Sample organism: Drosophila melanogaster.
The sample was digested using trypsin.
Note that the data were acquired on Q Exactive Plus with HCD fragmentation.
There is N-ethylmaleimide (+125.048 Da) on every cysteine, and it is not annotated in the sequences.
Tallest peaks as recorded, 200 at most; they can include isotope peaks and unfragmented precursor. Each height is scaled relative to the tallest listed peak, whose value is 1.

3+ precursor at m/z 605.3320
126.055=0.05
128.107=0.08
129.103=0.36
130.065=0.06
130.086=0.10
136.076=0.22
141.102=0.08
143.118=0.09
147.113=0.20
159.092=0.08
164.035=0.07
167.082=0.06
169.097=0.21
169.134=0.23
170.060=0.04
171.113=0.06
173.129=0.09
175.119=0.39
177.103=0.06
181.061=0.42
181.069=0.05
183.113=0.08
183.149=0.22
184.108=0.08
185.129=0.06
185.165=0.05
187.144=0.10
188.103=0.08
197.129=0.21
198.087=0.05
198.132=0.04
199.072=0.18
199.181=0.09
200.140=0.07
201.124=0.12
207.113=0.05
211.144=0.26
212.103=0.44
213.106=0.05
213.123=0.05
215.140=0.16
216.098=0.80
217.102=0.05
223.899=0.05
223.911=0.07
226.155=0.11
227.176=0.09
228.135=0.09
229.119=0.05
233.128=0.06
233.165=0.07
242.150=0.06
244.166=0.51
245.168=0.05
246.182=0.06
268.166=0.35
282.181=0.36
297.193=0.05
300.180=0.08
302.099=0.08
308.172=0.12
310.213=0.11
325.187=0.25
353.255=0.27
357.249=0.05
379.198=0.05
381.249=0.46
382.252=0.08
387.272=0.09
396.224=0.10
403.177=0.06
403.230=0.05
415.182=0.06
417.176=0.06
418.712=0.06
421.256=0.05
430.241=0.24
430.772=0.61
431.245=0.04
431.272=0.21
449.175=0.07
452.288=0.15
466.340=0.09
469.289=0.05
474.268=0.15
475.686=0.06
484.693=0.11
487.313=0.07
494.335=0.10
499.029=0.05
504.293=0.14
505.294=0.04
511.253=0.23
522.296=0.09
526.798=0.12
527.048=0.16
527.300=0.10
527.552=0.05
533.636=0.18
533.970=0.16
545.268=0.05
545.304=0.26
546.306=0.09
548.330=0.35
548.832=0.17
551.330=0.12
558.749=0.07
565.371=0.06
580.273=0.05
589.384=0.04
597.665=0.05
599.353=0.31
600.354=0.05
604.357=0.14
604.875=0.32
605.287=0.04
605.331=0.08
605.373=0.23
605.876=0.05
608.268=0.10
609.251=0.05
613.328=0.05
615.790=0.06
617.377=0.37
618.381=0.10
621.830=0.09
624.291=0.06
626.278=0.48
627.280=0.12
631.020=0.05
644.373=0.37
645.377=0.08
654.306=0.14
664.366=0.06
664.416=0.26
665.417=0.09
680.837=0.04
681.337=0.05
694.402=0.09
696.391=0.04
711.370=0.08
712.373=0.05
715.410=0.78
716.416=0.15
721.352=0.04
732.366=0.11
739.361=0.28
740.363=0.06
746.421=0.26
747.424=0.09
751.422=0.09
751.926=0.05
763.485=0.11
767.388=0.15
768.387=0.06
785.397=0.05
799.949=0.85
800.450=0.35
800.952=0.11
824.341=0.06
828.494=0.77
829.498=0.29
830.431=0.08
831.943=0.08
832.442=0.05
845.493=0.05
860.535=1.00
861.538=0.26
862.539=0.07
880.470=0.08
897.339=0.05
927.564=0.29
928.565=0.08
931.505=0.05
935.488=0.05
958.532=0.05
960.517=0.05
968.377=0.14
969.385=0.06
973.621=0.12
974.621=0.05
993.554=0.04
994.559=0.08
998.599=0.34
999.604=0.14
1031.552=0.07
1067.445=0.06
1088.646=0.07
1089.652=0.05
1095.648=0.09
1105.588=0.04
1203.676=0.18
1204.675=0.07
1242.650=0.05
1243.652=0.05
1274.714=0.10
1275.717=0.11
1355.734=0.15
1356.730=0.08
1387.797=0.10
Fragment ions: 129.103: y1-H2O, 130.086: y1-NH3, 147.113: y1, 188.103: a2, 198.087: b2-H2O, 199.072: b2-NH3, 216.098: b2, 217.102: b2 M+1, 226.155: y2-H2O, 244.166: y2, 245.168: y2 M+1, 302.099: int. ADD, 308.172: int. LGH, 310.213: int. IPV, 325.187: int. PNL, 357.249: y3, 396.224: int. PNLA, 415.182: int. LADD, 421.256: int. LGHI, 430.772: y8^2+, 431.272: y8^2+ M+1, 487.313: y9^2+, 504.293: int. PVLGH, 505.294: int. PVLGH M+1, 511.253: int. PNLAD, 533.636: y15^3+, 533.970: y15^3+ M+1, 551.330: y5, 605.331: precursor^3+, 617.377: int. PVLGHI, 618.381: int. PVLGHI M+1, 626.278: int. PNLADD, 627.280: int. PNLADD M+1, 664.416: y6, 665.417: y6 M+1, 694.402: y13^2+, 751.422: y14^2+, 751.926: y14^2+ M+1, 763.485: y7, 799.949: y15^2+, 800.450: y15^2+ M+1, 800.952: y15^2+ M+2, 824.341: b8-NH3, 860.535: y8, 861.538: y8 M+1, 862.539: y8 M+2, 973.621: y9, 974.621: y9 M+1, 1088.646: y10, 1089.652: y10 M+1, 1203.676: y11, 1204.675: y11 M+1, 1274.714: y12, 1275.717: y12 M+1, 1387.797: y13
Best candidate: SQPNLADDIPVLGHIPK (confident, 99%)
Mods: none
Formula: C81H132N22O25
Intensity explained: 37%
Cleavages seen: 14 of 16